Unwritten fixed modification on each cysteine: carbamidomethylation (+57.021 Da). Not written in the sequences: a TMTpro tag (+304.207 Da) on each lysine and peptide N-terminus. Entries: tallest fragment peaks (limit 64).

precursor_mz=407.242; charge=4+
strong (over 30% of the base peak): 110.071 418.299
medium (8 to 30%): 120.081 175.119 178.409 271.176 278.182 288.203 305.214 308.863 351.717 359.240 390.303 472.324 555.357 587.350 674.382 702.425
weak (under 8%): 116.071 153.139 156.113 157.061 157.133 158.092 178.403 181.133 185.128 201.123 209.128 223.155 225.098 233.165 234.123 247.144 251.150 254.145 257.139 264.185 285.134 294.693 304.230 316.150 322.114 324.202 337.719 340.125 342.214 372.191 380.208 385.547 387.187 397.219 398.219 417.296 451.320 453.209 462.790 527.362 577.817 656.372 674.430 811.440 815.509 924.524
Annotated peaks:
ion	m/z
H immonium	110.071
b1	418.299
y1	175.119
y4	472.324
y3	359.240
b2	555.357
F immonium	120.081
b2(2+)	278.182
y6	674.382
tag ion	305.214
a1	390.303
y2	288.203
b3(2+)	351.717
y5	587.350
b3	702.425
y2-NH3	271.176
int(HF)	285.134
int(HFL)	398.219
y1-NH3	158.092
b4	815.509
int(LA-CO)	157.133
int(HSD)	340.125
y7	811.440
int(LH)	251.150
y7-H2O(2+)	397.219
int(HF-CO)	257.139
y3-NH3	342.214
a3	674.430
a2	527.362
int(HS)	225.098
int(LH-CO)	223.155
b7(3+)	385.547
y6-H2O	656.372
int(HSD-H2O)	322.114
int(SDL)	316.150
int(LHSD)	453.209
b7(2+)	577.817
int(SDLA)	387.187
int(LA)	185.128
y8	924.524
Match: LHFLHSDLALR
ID confidence: firm, 99%
PTMs: only the fixed ones | Elemental formula: C69[13C]7H121N19[15N]2O18 | Monoisotopic mass: 1624.9374 Da | Bond coverage: 10 of 10 | Species: Homo sapiens | Order not shown by the fragments: none

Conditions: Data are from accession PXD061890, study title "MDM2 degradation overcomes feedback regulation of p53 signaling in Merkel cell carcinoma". Sample organism: Homo sapiens. Protein digestion was performed with trypsin. Acquisition: HCD on Orbitrap Fusion Lumos.